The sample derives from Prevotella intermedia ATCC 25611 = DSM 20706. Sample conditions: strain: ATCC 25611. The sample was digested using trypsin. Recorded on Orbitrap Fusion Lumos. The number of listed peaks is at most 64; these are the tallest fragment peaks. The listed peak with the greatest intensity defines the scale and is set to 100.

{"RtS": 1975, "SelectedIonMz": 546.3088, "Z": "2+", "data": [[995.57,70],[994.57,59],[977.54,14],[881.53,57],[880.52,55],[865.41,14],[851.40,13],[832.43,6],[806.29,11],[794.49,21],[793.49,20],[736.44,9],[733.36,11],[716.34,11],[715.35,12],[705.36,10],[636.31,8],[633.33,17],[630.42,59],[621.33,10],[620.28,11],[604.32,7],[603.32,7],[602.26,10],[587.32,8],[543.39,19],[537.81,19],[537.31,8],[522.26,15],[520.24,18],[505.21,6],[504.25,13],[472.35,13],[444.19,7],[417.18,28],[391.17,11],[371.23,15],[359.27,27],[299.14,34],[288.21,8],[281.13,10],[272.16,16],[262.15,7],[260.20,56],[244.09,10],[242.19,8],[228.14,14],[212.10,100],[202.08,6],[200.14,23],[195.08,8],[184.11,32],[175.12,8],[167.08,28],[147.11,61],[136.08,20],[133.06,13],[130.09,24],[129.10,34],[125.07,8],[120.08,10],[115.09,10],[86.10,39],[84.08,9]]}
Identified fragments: 147.11 is y1 +K, 260.20 is y2 +L, 359.27 is y3 +V, 472.35 is y4 +L, 543.39 is y5 +A, 630.42 is y6 +S, 793.49 is y7 +Y, 880.52 is y8 +S, 994.57 is y9 +N, 212.10 is b2 +PN, 299.14 is b3 +S, 620.28 is b6 +YSA, 733.36 is b7 +L, 832.43 is b8 +V, 129.10 is y1-H2O, 130.09 is y1-NH3, 242.19 is y2-H2O, 977.54 is y9-NH3, 195.08 is b2-NH3, 281.13 is b3-H2O, 444.19 is b4-H2O, 602.26 is b6-H2O, 715.35 is b7-H2O, 184.11 is a2, 705.36 is a7, 537.31 is parent-H2O^2, 537.81 is parent-NH3^2, 202.08 is internal NS, 272.16 is internal SAL, 371.23 is internal SALV, 84.08 is K-NH3 immonium, 86.10 is L/I immonium, 136.08 is Y immonium, 881.53 is y8 13C, 995.57 is y9 13C
Best hit: PNSYSALVLK (confident)
Modified residues: none; Monoisotopic mass: 1090.6023 Da; Explained intensity: 72%; Measured neutral mass: 1090.603 Da; Termini: one end was not made by the enzyme